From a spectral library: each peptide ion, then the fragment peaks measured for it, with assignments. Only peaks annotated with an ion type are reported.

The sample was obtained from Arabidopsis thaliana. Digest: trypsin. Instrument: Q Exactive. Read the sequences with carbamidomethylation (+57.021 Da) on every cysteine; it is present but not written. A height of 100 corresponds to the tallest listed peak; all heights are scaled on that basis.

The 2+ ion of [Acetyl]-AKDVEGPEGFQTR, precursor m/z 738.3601
120.081 6 immonium F
175.119 28 y1
224.140 22 b2-H2O
225.124 4 b2-NH3
242.150 8 b2
339.168 14 b3-H2O
357.177 34 b3
608.316 28 y5
834.409 35 y7
891.430 100 y8
1002.458 11 y9-H2O
1020.476 68 y9
1119.547 32 y10
1234.572 57 y11
Probability correct: 98%

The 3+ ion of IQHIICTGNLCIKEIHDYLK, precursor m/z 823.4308
199.180 10 internal-II-CO
223.156 51 internal-HI-CO
227.176 7 internal-II
242.149 3 b2
251.150 37 internal-HI
253.094 7 internal-HD
260.198 10 y2
274.122 7 internal-IC
338.182 3 y5²⁺
361.196 11 b3-H2O
362.180 6 b3-NH3
364.232 6 internal-HII
379.209 100 b3
423.260 14 y3
492.293 22 b4
538.285 17 y4
605.377 6 b5
675.345 22 y5
788.436 18 y6
899.467 10 y7-H2O
917.469 24 y7
932.461 12 y15²⁺
1037.512 7 b9
1045.569 34 y8
1158.654 9 y9
1318.679 15 y10
Probability correct: 99%

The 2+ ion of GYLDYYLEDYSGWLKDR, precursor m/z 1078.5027
159.091 22 immonium W
175.119 49 y1
193.097 82 a2
201.123 4 internal-LD-CO
221.092 46 b2
229.117 4 internal-LD
243.133 4 internal-LE
251.103 14 internal-YS
279.098 9 internal-DY
290.147 8 y2
299.138 20 internal-YY-CO
327.132 8 internal-YY
334.176 21 b3
392.181 14 internal-YLD
449.199 20 b4
531.328 8 y4
612.268 4 b5
774.430 16 y6
861.463 26 y7
1007.486 3 y8-NH3
1024.521 95 y8
1139.547 61 y9
1250.586 12 y10-H2O
1251.596 15 y10-H2O M+1
1268.591 100 y10
1364.663 3 y11-NH3
1381.677 98 y11
1544.749 64 y12
1707.813 24 y13
1822.840 17 y14
Probability correct: 99%